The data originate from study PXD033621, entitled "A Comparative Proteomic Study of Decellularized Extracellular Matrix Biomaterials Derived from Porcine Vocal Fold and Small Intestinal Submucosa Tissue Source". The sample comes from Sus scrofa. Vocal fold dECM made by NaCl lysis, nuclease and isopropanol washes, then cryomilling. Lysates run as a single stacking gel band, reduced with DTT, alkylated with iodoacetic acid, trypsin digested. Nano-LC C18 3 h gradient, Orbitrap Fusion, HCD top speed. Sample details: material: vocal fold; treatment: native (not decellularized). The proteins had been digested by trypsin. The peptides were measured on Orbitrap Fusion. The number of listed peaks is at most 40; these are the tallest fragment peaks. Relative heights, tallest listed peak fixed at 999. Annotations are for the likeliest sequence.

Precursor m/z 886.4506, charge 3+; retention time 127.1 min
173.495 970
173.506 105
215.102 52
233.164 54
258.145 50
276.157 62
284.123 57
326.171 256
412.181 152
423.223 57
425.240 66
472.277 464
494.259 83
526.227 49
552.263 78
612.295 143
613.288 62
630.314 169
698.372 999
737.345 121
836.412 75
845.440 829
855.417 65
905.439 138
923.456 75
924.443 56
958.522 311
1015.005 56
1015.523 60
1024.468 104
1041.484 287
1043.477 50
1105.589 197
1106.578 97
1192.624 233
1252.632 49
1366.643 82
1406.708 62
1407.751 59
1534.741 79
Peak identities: 698.372: y6, 845.440: y7, 472.277: y4, 958.522: y8, 1041.484: b10, 326.171: int. PLD, 1192.624: y10, 1105.589: y9, 630.314: b6, 412.181: int. PQGE, 612.295: b6-H2O, 1024.468: b10-NH3, 1366.643: b13, 1534.741: b15-H2O, 552.263: int. PEPVE, 425.240: int. PLDV, 855.417: b8, 1406.708: y12, 613.288: b6-NH3, 276.157: y2, 423.223: y7²⁺, 284.123: int. GEP, 215.102: b2, 258.145: y2-H2O
Interpretation: VDLTSNPQGEPLDVSFLFPEPVEK
Match confidence: 99%
Chemical formula: C121H185N27O40
Precursor mass error: +1.0 ppm
Intensity explained: 70%
Cleavages seen: 13 of 23
Precursor neutral mass: 2656.330 Da
Stretches of unproven order: V1-D2, L3-N6, P7-Q8, G9-E10, P11-L12, P19-E20, P21-V22, E23-K24